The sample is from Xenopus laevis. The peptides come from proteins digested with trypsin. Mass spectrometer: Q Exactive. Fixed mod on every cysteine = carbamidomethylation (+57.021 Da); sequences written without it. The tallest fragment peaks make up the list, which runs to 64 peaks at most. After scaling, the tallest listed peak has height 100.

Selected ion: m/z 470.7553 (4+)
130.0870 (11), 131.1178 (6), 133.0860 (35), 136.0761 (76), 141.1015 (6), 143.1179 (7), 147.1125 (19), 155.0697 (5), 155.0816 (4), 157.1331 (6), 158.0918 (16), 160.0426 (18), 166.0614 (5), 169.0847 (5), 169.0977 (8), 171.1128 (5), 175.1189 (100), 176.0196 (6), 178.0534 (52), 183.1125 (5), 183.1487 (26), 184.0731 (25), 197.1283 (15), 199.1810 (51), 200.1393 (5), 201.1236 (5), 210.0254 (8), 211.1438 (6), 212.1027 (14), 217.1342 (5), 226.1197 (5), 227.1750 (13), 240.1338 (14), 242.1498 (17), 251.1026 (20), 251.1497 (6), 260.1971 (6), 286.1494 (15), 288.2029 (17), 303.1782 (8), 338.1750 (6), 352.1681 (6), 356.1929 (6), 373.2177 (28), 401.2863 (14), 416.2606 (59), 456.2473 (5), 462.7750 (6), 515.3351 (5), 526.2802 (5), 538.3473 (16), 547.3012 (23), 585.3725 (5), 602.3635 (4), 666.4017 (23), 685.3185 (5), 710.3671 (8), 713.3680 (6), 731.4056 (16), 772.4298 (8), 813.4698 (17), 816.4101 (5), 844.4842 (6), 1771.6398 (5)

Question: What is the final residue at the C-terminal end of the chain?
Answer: Arginine, i.e. R.

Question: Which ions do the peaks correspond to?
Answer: y1 +R 175.1189; y2 +Q 303.1782; y3 +L 416.2606; y4 +M 547.3012; y5 +Y 710.3671; b2 +LL 227.1750; b7 816.4101; y1-NH3 158.0918; y2-NH3 286.1494; b6-H2O++ 356.1929; b8-H2O++ 456.2473; a2 199.1810; int. SI-H2O 183.1125; int. LP-CO 183.1487; int. SI 201.1236; int. LP 211.1438; int. IQ 242.1498; imm. Y 136.0761

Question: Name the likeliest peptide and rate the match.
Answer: LLPHMHSIIQYMLQR
P(correct): 0.99
Next best: -

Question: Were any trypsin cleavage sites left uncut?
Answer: No, none.

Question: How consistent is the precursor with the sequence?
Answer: The error is -2.1 ppm, given a calculated m/z of 470.7563.